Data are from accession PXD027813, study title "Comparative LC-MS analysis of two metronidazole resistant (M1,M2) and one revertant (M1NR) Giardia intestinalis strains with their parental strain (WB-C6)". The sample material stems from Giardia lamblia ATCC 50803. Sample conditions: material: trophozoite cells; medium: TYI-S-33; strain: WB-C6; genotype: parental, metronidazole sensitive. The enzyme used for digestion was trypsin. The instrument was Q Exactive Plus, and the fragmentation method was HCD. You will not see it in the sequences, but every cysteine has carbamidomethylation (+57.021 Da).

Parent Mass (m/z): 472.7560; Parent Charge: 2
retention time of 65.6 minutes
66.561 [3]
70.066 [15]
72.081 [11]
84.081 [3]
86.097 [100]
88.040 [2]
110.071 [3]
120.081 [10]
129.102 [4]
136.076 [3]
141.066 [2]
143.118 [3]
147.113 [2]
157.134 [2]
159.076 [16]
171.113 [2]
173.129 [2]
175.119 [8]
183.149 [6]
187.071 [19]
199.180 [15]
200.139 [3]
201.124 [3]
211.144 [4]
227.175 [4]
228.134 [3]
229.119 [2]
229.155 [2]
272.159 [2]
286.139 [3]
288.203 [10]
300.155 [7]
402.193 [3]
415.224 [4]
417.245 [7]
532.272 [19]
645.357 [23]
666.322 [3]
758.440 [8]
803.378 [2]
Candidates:
1. DALIDELR (good, 90%)
2. DALLDEIR (speculative, 10%)
Modifications: none
Calculated mass: 943.4975 Da
Precursor mass error: -0.0 ppm
Share of listed intensity explained: 71%
Bond coverage: 6 of 7
Assigned peaks (first sequence): immonium L/I at 86.097, y5 at 645.357, b2 at 187.071, y4 at 532.272, a2 at 159.076, internal LI-CO at 199.180, y2 at 288.203, y6 at 758.440, y1 at 175.119, b3 at 300.155, y3 at 417.245, internal LI at 227.175, internal ID-CO at 201.124, a1 at 88.040, a3 at 272.159, internal ID at 229.119